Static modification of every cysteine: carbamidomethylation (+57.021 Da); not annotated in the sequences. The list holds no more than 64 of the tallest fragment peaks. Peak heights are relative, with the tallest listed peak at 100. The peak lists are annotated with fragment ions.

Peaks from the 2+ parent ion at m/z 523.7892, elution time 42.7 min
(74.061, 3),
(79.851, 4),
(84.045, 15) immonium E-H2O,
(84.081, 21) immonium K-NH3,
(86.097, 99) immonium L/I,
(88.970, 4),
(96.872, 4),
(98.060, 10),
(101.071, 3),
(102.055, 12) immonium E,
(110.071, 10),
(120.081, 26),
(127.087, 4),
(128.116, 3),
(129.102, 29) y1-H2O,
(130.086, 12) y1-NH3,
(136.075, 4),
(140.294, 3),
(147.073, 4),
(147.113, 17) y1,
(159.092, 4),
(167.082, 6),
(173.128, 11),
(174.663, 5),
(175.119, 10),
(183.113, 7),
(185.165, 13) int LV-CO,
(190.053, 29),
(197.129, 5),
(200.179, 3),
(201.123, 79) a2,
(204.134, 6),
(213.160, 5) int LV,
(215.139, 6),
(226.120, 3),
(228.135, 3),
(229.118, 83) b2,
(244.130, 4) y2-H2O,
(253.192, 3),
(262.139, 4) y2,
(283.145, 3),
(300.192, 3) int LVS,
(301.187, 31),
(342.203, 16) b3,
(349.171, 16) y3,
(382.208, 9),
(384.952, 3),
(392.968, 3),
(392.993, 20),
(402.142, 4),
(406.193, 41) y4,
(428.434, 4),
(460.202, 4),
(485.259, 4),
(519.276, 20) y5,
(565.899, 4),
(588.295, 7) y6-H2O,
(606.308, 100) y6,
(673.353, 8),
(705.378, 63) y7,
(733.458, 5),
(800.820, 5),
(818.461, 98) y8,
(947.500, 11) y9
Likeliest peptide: VELVSIGSDK
Est. probability: 99%
Elemental formula: C45H79N11O17
Precursor error: -1.6 ppm
Backbone bonds with an ion: 9 of 9
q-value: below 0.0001
Observed mass: 1045.564 Da
Residues the ladder does not order: none

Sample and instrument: The sample was taken from Schistosoma mansoni. Sample conditions: material: esophageal fragment of adult worm; time: adult, 45 days after mouse infection. Digestion enzyme: trypsin. Instrument of acquisition: Q Exactive HF.